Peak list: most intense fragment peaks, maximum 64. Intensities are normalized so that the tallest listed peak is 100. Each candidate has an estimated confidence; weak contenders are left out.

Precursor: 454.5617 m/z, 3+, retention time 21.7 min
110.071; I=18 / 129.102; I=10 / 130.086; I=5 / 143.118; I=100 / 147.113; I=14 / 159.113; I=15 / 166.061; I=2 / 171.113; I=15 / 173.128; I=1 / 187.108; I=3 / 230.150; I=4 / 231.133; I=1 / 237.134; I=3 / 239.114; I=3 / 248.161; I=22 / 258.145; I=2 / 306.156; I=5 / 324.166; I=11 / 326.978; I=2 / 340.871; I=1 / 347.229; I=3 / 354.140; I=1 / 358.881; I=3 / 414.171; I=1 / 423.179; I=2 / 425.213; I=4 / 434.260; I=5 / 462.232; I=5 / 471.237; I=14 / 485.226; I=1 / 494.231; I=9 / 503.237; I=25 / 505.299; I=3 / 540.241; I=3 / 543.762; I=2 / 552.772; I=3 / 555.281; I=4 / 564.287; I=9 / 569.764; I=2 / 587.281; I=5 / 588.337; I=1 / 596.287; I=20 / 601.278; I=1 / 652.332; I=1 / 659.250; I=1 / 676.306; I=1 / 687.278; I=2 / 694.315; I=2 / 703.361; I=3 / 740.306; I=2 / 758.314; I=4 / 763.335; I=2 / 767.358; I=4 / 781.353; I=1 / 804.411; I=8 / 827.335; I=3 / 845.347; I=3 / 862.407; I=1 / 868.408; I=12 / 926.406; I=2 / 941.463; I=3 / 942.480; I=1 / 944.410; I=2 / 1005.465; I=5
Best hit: GLSVHTDM(ox)ASVTK 0.99
PTMs: oxidation on M8; Formula: C56H96N16O21S; Precursor mass error: -1.8 ppm; Explained intensity: 87%; Backbone bonds with an ion: 11 of 12; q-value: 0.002; From protein: Segment polarity protein dishevelled homolog DVL-2 (DVL2, O14641); Location: 416-428; Precursor neutral mass: 1360.663 Da; Residues whose order the peaks leave open: G1-L2
Annotated peaks: 110.071 -> Imm-H | 129.102 -> y1-18 | 130.086 -> y1-17 | 143.118 -> a2 | 147.113 -> y1 | 159.113 -> internal SV-28 | 171.113 -> b2 | 187.108 -> internal SV | 230.150 -> a3 | 231.133 -> y2-17 | 237.134 -> internal VH | 239.114 -> internal HT | 248.161 -> y2 | 258.145 -> b3 | 306.156 -> internal SVH-18 | 324.166 -> internal SVH | 347.229 -> y3 | 354.140 -> internal HTD | 425.213 -> internal SVHT | 434.260 -> y4 | 471.237 -> y9-64^2 | 494.231 -> y9-18^2 | 503.237 -> y9^2 | 505.299 -> y5 | 543.762 -> y10-18^2 | 552.772 -> y10^2 | 564.287 -> y11-64^2 | 587.281 -> y11-18^2 | 588.337 -> y6-64 | 596.287 -> y11^2 | 652.332 -> y6 | 703.361 -> y7-64 | 767.358 -> y7 | 804.411 -> y8-64 | 868.408 -> y8 | 941.463 -> y9-64 | 1005.465 -> y9

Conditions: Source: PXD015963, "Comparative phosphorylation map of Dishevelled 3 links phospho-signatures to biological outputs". Organism of origin: Homo sapiens. The sample: strain: HEK293T; material: cells, anti-FLAG immunoprecipitate (DVL3 gel band); genotype: FLAG-DVL3 overexpression; treatment: PKCδ co-expression; extract: unenriched digest. The protein sample was treated with trypsin for digestion. Spectra were acquired by HCD fragmentation; the instrument was LTQ Orbitrap Elite.